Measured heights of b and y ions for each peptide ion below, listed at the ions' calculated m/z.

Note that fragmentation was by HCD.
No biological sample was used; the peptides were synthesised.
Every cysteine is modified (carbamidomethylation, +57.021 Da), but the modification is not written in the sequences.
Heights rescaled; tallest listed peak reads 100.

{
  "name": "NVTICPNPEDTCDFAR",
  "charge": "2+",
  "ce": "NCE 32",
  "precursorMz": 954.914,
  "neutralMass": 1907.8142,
  "masses": [175.119,214.119,246.156,315.166,393.224,428.250,508.251,555.730,588.281,612.751,661.278,668.282,741.293,769.330,884.357,1013.399,1110.452,1224.495,1321.548,1481.578,1594.662,1695.710],
  "heights": [5,48,3,25,20,5,3,8,5,2,7,5,15,27,10,3,45,8,100,45,8,5],
  "assignment": ["y1+","b2+","y2+","b3+","y3+","b4+","y4+","y9++","b5+","y10++","y11++","y5+","y12++","y6+","y7+","y8+","y9+","y10+","y11+","y12+","y13+","y14+"]
}

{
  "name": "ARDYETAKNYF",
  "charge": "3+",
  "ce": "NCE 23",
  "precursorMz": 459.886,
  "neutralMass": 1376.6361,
  "masses": [166.086,228.146,318.143,321.666,329.150,343.172,368.667,372.190,443.193,468.233,506.236,525.254,571.287,606.786,635.278,642.325,736.326,743.372,807.363,935.458],
  "heights": [83,2,20,4,7,10,11,15,3,8,47,30,24,100,58,40,15,40,22,9],
  "assignment": ["y1+","b2+","b5++","y5++","y2+","b3+","b6++","y6++","y3+","b8++","b4+","b9++","y4+","b10++","b5+","y5+","b6+","y6+","b7+","b8+"]
}

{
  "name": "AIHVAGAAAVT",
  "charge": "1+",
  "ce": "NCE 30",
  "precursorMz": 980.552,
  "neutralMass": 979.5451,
  "masses": [322.187,421.256,492.293,549.314,620.352,691.389,762.426,796.431,861.494],
  "heights": [100,64,42,29,63,49,61,12,32],
  "assignment": ["b3+","b4+","b5+","b6+","b7+","b8+","b9+","y9+","b10+"]
}

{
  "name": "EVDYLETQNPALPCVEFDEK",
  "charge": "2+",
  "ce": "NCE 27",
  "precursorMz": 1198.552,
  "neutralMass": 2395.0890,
  "masses": [276.155,344.145,391.182,507.209,538.251,620.293,667.293,749.335,766.362,850.383,926.392,978.441,1023.445,1092.484,1136.529,1189.537,1207.566,1260.574,1304.619,1373.658,1418.662,1546.721,1647.768,1776.811,1889.895],
  "heights": [3,5,2,6,7,8,9,11,3,5,1,5,100,11,11,3,3,4,42,7,17,3,6,5,2],
  "assignment": ["y2+","b3+","y3+","b4+","y4+","b5+","y5+","b6+","y6+","b7+","y7+","b8+","y8+","b9+","y9+","b10+","y10+","b11+","y11+","b12+","y12+","y13+","y14+","y15+","y16+"]
}

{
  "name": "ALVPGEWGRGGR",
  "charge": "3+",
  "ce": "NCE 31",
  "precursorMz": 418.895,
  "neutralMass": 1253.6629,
  "masses": [175.119,185.128,284.197,289.162,344.686,409.207,437.718,486.244,535.778],
  "heights": [7,22,1,1,8,2,13,100,17],
  "assignment": ["y1+","b2+","b3+","y3+","y6++","y7++","y8++","y9++","y10++"]
}

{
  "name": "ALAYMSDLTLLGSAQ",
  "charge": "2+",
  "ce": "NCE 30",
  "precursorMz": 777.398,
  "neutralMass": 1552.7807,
  "masses": [147.076,185.128,218.114,256.166,305.146,362.167,419.229,475.251,550.269,588.335,689.383,752.328,865.412,966.460,1079.544],
  "heights": [100,22,37,32,8,18,6,20,4,8,2,4,4,6,5],
  "assignment": ["y1+","b2+","y2+","b3+","y3+","y4+","b4+","y5+","b5+","y6+","y7+","b7+","b8+","b9+","b10+"]
}

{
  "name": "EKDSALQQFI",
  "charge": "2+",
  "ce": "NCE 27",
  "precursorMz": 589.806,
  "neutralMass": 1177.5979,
  "masses": [132.102,279.170,386.695,407.229,450.725,524.259,535.287,644.325,772.384,900.442,1047.510],
  "heights": [67,100,6,16,26,15,18,30,35,74,24],
  "assignment": ["y1+","y2+","b7++","y3+","b8++","b9++","y4+","b6+","b7+","b8+","b9+"]
}

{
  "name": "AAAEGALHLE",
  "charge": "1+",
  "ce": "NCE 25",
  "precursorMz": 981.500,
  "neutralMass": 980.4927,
  "masses": [261.145,398.203,400.183,471.220,511.287,582.325,584.304,639.346,721.363,768.389,834.447,839.426],
  "heights": [3,100,4,19,22,5,20,21,99,11,84,11],
  "assignment": ["y2+","y3+","b5+","b6+","y4+","y5+","b7+","y6+","b8+","y7+","b9+","y8+"]
}

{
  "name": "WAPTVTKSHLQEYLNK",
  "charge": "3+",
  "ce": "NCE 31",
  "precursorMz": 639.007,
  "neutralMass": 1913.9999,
  "masses": [147.113,258.124,261.156,374.240,537.303,561.309,566.293,630.341,666.346,680.865,730.399,780.923,794.404,829.449,864.968,871.467,907.488,1044.547,1131.579,1360.722],
  "heights": [9,24,13,4,2,6,2,4,4,15,28,27,8,100,11,2,7,2,10,2],
  "assignment": ["y1+","b2+","y2+","y3+","y4+","b10++","y9++","y10++","y5+","y11++","y12++","y13++","y6+","y14++","y15++","b8+","y7+","y8+","y9+","y11+"]
}

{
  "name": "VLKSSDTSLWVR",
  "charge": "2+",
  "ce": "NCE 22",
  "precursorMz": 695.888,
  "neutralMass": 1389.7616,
  "masses": [175.119,213.160,341.255,428.287,460.267,515.319,573.351,589.812,630.346,646.354,660.383,731.393,761.430,876.457,931.509,963.489,1050.521,1117.589,1178.616,1216.657],
  "heights": [4,8,8,8,5,3,1,100,10,19,4,1,15,7,3,19,59,1,15,2],
  "assignment": ["y1+","b2+","b3+","b4+","y3+","b5+","y4+","y10++","b6+","y11++","y5+","b7+","y6+","y7+","b9+","y8+","y9+","b10+","y10+","b11+"]
}

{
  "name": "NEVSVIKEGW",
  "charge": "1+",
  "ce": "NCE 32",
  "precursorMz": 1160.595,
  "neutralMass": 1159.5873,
  "masses": [205.097,244.093,343.161,391.161,430.193,519.256,529.262,632.340,642.346,731.409,818.441,899.483,917.509,956.505],
  "heights": [6,62,84,6,51,100,21,44,21,10,14,56,6,20],
  "assignment": ["y1+","b2+","b3+","y3+","b4+","y4+","b5+","y5+","b6+","y6+","y7+","b8+","y8+","b9+"]
}

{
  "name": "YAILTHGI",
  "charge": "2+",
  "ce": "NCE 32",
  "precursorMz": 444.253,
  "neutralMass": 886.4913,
  "masses": [132.102,189.123,235.108,326.182,427.230,540.314,653.398,724.435],
  "heights": [17,2,58,100,50,50,43,33],
  "assignment": ["y1+","y2+","b2+","y3+","y4+","y5+","y6+","y7+"]
}

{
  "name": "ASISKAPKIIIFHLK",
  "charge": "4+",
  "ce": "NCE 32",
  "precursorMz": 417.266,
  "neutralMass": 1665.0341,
  "masses": [147.113,159.076,199.132,260.197,272.666,329.208,359.193,370.246,385.750,397.256,436.624,442.292,448.782,465.634,487.287,503.329,505.324,506.339,532.340,544.324,554.866,558.325,590.384,654.432,657.408,697.948,754.490,770.492,883.576,896.556,1011.671,1108.724,1179.761],
  "heights": [33,42,4,40,3,7,4,9,9,64,3,4,4,18,25,6,4,14,3,88,43,7,37,13,100,53,2,88,37,2,6,23,7],
  "assignment": ["y1+","b2+","y3++","y2+","y4++","y5++","b4+","y9+++","y6++","y3+","y11+++","y7++","b9++","y12+++","b5+","y13+++","b10++","y8++","y14+++","y4+","y9++","b6+","y10++","y11++","y5+","y12++","y13++","y6+","y7+","b9+","y8+","y9+","y10+"]
}

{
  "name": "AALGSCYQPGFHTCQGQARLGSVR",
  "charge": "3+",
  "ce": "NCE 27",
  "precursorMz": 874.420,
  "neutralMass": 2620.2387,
  "masses": [143.081,175.119,256.166,313.187,379.735,400.219,531.325,616.320,666.844,723.313,735.373,808.907,837.418,851.372,885.944,949.974,1031.505,1111.521,1155.037,1174.537,1183.547,1240.089],
  "heights": [3,2,3,1,1,1,1,3,5,2,10,2,5,5,100,19,21,15,12,2,29,3],
  "assignment": ["b2+","y1+","b3+","b4+","y7++","b5+","y5+","y11++","y12++","b7+","y13++","y14++","y15++","b8+","y16++","y17++","y18++","y19++","y20++","b22++","y21++","y22++"]
}